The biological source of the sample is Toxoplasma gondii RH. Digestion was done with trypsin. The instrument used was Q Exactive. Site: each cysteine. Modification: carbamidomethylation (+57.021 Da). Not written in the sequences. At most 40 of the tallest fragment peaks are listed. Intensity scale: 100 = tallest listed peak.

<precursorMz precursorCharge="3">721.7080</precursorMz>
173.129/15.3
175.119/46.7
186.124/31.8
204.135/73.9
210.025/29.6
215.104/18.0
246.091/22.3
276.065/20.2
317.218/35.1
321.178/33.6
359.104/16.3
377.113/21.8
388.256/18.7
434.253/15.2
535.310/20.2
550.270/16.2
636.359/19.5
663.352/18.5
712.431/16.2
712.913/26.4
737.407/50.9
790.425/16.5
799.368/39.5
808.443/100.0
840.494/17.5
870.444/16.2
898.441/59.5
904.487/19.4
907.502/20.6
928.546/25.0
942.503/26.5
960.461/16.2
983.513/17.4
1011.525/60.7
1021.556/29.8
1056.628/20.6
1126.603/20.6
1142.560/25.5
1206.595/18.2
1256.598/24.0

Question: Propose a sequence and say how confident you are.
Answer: VDANNREVLMNVATTTISSK - 99%

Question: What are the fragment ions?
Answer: y3+ (321.178), y5+ (535.310), y6+ (636.359), y7+ (737.407), y8+ (808.443), y10+ (1021.556), b2+ (215.104), b7+ (799.368), b8+ (898.441), b9+ (1011.525), b10+ (1142.560), b11+ (1256.598), y8-H2O+ (790.425), a8+ (870.444), int MN (246.091)

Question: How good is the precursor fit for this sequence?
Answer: The calculated m/z comes out at 721.7073, for an error of +0.9 ppm.

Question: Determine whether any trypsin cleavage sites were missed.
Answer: The missed-cleavage count is 1, with no cut after R6.